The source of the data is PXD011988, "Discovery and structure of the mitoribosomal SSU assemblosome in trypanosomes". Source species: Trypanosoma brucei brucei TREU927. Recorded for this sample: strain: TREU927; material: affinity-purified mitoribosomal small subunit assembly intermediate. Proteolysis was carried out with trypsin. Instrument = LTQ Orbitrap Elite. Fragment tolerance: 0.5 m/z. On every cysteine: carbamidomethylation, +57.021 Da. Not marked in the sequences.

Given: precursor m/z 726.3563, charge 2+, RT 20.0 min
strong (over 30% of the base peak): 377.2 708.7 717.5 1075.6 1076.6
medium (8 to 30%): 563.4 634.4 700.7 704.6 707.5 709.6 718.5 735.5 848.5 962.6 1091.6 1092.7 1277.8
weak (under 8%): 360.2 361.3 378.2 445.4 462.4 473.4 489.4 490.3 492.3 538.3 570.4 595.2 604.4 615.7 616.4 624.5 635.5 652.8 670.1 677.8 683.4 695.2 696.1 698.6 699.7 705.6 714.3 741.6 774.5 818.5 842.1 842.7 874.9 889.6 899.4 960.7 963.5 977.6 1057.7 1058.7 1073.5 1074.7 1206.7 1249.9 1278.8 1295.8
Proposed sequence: FGRENLTAADMAR 99%
Formula: C60H98N20O20S
Monoisotopic mass: 1450.6987 Da
Matched intensity: 61%
Backbone bonds with an ion: 11 of 12
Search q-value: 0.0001
Protein: Uncharacterized protein (Tb09.160.4750, Q38ET1)
Location: 37-49
Protein's organism: Trypanosoma brucei
Neutral mass: 1450.698 Da
Matched peaks:
* 360.2 = y3-NH3
* 361.3 = b3
* 377.2 = y3
* 378.2 = y3 isotope
* 462.4 = a4
* 473.4 = b4-NH3
* 490.3 = b4
* 492.3 = y4
* 563.4 = y5
* 604.4 = b5
* 616.4 = y6-H2O
* 624.5 = y11++
* 634.4 = y6
* 635.5 = y6 isotope
* 735.5 = y7
* 818.5 = b7
* 848.5 = y8
* 889.6 = b8
* 960.7 = b9
* 962.6 = y9
* 963.5 = y9 isotope
* 1057.7 = b10-H2O
* 1058.7 = b10-NH3
* 1073.5 = y10-H2O
* 1075.6 = b10
* 1076.6 = b10 isotope
* 1091.6 = y10
* 1092.7 = y10 isotope
* 1206.7 = b11
* 1277.8 = b12
* 1278.8 = b12 isotope